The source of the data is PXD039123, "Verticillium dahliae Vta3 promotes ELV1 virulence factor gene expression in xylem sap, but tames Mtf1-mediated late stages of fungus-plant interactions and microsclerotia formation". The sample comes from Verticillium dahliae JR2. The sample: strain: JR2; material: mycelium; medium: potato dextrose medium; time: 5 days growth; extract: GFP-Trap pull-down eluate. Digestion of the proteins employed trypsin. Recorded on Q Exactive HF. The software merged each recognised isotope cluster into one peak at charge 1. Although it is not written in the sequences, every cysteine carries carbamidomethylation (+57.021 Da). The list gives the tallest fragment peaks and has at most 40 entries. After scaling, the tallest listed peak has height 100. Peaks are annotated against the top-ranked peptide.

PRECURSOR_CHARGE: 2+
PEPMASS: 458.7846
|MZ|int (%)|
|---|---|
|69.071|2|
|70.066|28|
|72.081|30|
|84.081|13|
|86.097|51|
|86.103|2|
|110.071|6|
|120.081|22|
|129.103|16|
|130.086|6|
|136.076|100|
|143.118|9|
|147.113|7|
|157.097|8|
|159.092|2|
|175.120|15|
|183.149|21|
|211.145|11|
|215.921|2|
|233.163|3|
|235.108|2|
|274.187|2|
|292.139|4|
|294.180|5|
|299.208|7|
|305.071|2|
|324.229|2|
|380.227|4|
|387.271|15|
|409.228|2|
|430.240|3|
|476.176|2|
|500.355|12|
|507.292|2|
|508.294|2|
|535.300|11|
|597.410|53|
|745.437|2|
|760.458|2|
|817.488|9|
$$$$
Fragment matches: 175.120 is y1 +R, 274.187 is y2 +V, 387.271 is y3 +I, 500.355 is y4 +I, 597.410 is y5 +P, 299.208 is y5²⁺, 817.488 is y7 +GY, 157.097 is b2 +VG, 129.103 is a2, 183.149 is internal PI-CO, 211.145 is internal PI, 324.229 is internal PII, 70.066 is immonium P, 72.081 is immonium V, 86.097 is immonium L/I, 136.076 is immonium Y
Possible peptides:
- VGYPIIVR 99%
Modified residues: none
Chemical formula: C44H73N11O10
Theoretical neutral mass: 915.5542 Da
Error: +0.5 ppm
Explained intensity: 76%
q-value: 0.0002
Observed mass: 915.555 Da